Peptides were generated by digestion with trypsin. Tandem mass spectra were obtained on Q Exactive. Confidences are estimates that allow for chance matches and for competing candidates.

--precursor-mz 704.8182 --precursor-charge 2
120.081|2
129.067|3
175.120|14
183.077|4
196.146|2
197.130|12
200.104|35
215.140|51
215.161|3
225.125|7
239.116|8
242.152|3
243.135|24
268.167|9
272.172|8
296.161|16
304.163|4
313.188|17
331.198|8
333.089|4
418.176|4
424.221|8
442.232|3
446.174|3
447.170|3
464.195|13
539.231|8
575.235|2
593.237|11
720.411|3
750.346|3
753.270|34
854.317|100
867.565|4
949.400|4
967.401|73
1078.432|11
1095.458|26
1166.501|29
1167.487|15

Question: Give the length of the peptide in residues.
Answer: Residue count: 11.

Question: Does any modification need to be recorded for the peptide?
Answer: Yes: carbamidomethylation on C7 and carbamidomethylation on C9.

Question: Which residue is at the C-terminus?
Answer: Arginine (R)

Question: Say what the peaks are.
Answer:
mz,ion
175.120,y1
304.163,y2
464.195,y3
593.237,y4
753.270,y5
854.317,y6
967.401,y7
1095.458,y8
1166.501,y9
243.135,b2
442.232,b4
447.170,y3-NH3
949.400,y7-H2O
1078.432,y8-NH3
539.231,y8-H2O++
225.125,b2-H2O
296.161,b3-H2O
424.221,b4-H2O
215.140,a2
200.104,internal-AQ
242.152,internal-QL
313.188,internal-LAQ

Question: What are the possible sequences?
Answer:
- ELAQLTC(+57.02)EC(+57.02)ER - 99%

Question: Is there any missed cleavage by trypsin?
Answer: No site was missed.

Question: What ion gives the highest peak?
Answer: You are looking at y6 at m/z 854.317, which corresponds to the last 6 residues (TCECER), charge 1+.

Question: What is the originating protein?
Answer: Galactokinase (GAL1, Q9SEE5), residues 190 to 200 (not unique: other genes encoding it, 2).

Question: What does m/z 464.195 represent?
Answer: m/z 464.195 is due to y3, that is, the last 3 residues (CER), charge 1+.